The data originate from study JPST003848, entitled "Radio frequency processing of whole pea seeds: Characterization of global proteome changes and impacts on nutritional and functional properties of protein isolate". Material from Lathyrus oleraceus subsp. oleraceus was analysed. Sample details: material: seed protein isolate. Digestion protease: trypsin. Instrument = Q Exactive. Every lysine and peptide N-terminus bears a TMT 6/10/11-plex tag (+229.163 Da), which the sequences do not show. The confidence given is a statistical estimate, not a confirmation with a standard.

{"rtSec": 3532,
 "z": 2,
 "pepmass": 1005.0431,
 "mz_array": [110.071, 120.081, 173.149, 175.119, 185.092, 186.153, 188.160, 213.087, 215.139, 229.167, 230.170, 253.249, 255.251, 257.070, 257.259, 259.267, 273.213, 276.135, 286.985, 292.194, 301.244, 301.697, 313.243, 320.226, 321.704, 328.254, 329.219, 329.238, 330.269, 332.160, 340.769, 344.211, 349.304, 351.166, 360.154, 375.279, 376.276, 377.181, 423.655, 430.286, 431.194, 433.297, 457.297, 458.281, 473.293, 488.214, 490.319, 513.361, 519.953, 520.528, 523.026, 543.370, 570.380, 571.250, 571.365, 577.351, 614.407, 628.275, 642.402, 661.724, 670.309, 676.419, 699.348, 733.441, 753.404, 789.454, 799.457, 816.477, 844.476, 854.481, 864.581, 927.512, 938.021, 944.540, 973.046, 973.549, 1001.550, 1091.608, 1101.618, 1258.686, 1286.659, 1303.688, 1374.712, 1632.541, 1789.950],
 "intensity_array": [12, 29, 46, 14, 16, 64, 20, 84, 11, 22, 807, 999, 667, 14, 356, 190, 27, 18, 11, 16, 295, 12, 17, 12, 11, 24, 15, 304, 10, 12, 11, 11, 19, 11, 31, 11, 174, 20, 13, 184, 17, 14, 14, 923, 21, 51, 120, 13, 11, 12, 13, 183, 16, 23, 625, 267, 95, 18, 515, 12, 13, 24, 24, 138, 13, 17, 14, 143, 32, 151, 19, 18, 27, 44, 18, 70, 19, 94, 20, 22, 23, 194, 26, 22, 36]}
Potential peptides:
1. VELAPDFQM(ox)GVSNK - 99%
Calculated monoisotopic mass: 2008.0705 Da
Backbone bonds with an ion: 11 of 13
Measured neutral mass: 2008.072 Da
Residues the ladder does not order: P5-D6, Q8-M9
Explained peaks:
376.276 y1
490.319 y2
577.351 y3
676.419 y4
733.441 y5
329.238 b1
458.281 b2
571.365 b3
642.402 b4
854.481 b6
1001.550 b7
473.293 y2-NH3
816.477 y6-CH4SO
944.540 y7-CH4SO
1091.608 y8-CH4SO
1303.688 y10-CH4SO
1374.712 y11-CH4SO
301.244 a1
430.286 a2
543.370 a3
614.407 a4
973.549 a7
973.046 prec-CH4SO++
185.092 internal PD-CO
213.087 internal PD
276.135 internal FQ
360.154 internal PDF
431.194 internal APDF
488.214 internal PDFQ
120.081 imm F
230.170 intact tag